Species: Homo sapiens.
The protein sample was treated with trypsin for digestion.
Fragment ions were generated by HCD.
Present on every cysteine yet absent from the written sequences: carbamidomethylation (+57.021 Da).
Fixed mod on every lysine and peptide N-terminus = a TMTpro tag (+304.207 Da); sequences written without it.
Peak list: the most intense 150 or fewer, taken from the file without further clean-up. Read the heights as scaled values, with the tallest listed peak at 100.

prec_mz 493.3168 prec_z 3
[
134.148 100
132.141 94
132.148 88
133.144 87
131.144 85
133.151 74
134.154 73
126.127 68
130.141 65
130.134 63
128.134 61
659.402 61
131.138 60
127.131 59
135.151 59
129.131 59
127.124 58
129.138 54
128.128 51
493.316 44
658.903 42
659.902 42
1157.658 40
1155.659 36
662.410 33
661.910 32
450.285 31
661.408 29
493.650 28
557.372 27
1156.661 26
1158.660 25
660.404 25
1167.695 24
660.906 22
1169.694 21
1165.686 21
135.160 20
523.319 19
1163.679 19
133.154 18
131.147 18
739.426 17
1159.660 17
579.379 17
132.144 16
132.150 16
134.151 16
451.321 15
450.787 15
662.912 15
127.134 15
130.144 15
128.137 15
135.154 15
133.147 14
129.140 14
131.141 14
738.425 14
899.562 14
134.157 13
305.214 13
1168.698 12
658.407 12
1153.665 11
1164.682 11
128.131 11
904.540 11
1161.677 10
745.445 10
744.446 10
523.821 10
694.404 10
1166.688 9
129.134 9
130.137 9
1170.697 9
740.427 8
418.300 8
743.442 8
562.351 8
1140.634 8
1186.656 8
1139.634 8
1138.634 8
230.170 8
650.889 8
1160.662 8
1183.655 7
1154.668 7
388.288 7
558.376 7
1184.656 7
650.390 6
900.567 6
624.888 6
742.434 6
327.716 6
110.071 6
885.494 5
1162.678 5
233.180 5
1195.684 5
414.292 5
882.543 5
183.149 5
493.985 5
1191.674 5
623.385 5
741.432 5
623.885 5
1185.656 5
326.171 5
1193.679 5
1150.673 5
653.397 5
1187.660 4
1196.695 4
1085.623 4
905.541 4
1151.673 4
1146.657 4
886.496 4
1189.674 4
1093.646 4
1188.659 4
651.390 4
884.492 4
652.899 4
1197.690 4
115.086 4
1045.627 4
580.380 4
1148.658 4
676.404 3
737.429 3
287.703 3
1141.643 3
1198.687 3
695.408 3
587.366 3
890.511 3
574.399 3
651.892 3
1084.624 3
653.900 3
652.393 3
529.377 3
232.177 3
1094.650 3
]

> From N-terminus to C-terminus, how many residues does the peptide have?
It has 7 residues.

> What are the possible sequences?
LRPLDQK (0.99)

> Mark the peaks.
reporter 126.127, reporter 127.124, reporter 127.131, reporter 127.134, reporter 128.128, reporter 128.131, reporter 128.134, reporter 128.137, reporter 129.131, reporter 129.134, reporter 129.138, reporter 129.140, reporter 130.134, reporter 130.137, reporter 130.141, reporter 130.144, reporter 131.138, reporter 131.141, reporter 131.144, reporter 131.147, reporter 132.141, reporter 132.144, reporter 132.148, reporter 132.150, reporter 133.144, reporter 133.147, reporter 133.151, reporter 133.154, reporter 134.148, reporter 134.151, reporter 134.154, reporter 134.157, reporter 135.151, reporter 135.154, reporter 135.160, b2(2+) 287.703, cleaved tag 305.214, b3-NH3(2+) 327.716, b1 418.300, b5(2+) 450.285, b5(2+)+i 450.787, y1 451.321, parent(3+) 493.316, parent(3+)+i 493.650, parent(3+)+2i 493.985, b2-NH3 557.372, b2-NH3+i 558.376, y2-NH3 562.351, b2 574.399, y2 579.379, y2+i 580.380, y3 694.404, y3+i 695.408, b5-NH3 882.543, b5 899.562, b5+i 900.567, y5 904.540, y5+i 905.541

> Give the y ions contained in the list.
y1, y2, y3 and y5.

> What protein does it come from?
Neuroguidin (NGDN, Q8NEJ9), residues 99 to 105.

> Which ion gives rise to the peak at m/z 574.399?
The ion at m/z 574.399 is b2, corresponding to the first 2 residues (LR), charge 1+.